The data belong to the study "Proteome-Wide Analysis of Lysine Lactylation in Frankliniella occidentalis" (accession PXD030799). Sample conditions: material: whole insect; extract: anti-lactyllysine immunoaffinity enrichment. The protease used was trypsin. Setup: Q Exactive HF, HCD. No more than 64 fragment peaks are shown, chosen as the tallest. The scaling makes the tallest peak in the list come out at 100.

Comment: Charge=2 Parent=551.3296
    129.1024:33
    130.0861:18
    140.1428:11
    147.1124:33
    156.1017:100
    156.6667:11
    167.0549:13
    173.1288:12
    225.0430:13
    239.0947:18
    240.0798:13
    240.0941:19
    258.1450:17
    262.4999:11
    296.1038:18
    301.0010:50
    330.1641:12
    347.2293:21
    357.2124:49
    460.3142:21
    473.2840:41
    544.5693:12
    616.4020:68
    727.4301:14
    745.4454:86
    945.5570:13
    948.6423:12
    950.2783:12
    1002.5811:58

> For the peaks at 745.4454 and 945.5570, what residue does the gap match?
Measured gap 200.1116 versus residue mass 200.1161: a match to lysine (K) with lactylation.

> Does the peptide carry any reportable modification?
Yes, lactylation on K3.

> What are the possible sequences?
VGK(lac)EGVITVK [fairly high, 90%]

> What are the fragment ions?
a2 129.1024 | y1-NH3 130.0861 | y1 147.1124 | internal GK(lac) 258.1450 | internal K(lac)E 330.1641 | y3 347.2293 | b3 357.2124 | y4 460.3142 | y8^2 473.2840 | y6 616.4020 | y7-H2O 727.4301 | y7 745.4454 | y8 945.5570 | y9 1002.5811